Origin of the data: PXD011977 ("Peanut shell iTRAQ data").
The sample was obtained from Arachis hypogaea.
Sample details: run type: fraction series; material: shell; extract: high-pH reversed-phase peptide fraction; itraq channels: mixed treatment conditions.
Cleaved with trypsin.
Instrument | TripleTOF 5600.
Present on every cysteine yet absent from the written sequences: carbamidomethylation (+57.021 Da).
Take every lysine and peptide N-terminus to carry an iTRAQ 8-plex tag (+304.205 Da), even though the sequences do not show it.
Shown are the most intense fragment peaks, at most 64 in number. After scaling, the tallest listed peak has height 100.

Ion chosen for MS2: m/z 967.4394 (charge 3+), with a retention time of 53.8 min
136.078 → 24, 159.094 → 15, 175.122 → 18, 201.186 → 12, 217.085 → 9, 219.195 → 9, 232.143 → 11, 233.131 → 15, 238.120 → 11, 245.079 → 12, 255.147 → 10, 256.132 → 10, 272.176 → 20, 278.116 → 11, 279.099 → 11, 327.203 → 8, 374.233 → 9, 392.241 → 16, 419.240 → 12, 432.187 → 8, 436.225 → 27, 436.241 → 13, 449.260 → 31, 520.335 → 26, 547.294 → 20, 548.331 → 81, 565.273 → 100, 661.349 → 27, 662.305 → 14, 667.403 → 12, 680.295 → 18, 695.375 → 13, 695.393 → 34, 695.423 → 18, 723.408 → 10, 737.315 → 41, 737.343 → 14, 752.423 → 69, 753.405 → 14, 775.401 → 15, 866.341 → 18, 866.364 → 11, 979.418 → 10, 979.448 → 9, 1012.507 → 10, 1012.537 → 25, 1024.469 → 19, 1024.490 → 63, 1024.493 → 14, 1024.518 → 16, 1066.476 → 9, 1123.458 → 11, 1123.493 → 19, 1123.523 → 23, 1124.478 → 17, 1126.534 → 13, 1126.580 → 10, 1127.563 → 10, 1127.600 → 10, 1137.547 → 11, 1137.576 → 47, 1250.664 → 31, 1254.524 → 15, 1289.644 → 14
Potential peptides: {"SGVFGPYNYDELMGSLEGN[Deamidated]EGFGR": "99%"}
Error: -10.8 ppm; Intensity explained: 50%; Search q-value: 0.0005; Order not shown by the fragments: P6-Y7, D10-L12, G21-F22
Identified fragments:
ion	m/z
y5	565.27
b3	548.33
b5	752.42
y7	737.32
b4	695.39
b2	449.26
y4	436.23
a3	520.34
b7	1012.54
Imm-Y	136.08
y11	1123.49
y1	175.12
y6	680.30
b1	392.24
y12	1254.52
b9	1289.64
a4	667.40
y2	232.14
internal-YD	279.10
y8	866.36
b8	1126.58
y10	1066.48
y9	979.45
internal-GPYN	432.19